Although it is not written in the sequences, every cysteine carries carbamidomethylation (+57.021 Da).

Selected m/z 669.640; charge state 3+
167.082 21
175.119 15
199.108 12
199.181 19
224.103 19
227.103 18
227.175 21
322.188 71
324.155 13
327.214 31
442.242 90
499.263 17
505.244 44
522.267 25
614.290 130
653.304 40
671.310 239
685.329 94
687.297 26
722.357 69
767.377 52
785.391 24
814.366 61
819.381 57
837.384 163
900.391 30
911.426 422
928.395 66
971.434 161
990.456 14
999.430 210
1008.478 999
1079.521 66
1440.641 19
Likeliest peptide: RVAN(deam)GDGPCAPPEYAEFR
Chance of being right: 99%
Modifications: deamidation on N4
Formula: C86H127N25O29S
Calculated monoisotopic mass: 2005.8952 Da
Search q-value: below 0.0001
From protein: Protein phosphatase 2C homolog 2 (SMACR_06516, A0A8S8ZGC1)
Residues: 311-328
Species: Sordaria macrospora
Precursor neutral mass: 2005.898 Da
Stretches of unproven order: R1-A3, P8-C9, A15-E16
Ions assigned:
167.082 21 none
175.119 15 y1
199.108 12 int PE-CO
199.181 19 none
224.103 19 none
227.103 18 int PE
227.175 21 none
322.188 71 y2
324.155 13 int PPE
327.214 31 b3
442.242 90 b4
499.263 17 b5
505.244 44 y4-NH3
522.267 25 y4
614.290 130 b6
653.304 40 b7-H2O
671.310 239 b7
685.329 94 y5
687.297 26 int PPEYAE
722.357 69 none
767.377 52 none
785.391 24 none
814.366 61 y6
819.381 57 none
837.384 163 none
900.391 30 none
911.426 422 y7
928.395 66 b9
971.434 161 a10
990.456 14 none
999.430 210 b10
1008.478 999 y8
1079.521 66 y9
1440.641 19 none

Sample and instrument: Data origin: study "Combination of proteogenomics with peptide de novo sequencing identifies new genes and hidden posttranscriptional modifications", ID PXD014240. Sample source (organism): Sordaria macrospora. Experimental condition: strain: R19027 (wild type); genotype: wild type; genome: PRJNA391581; material: mycelium; time: 7 days; medium: BMM liquid medium; method: trypsin digestion, pH 8. The protein sample was treated with trypsin for digestion.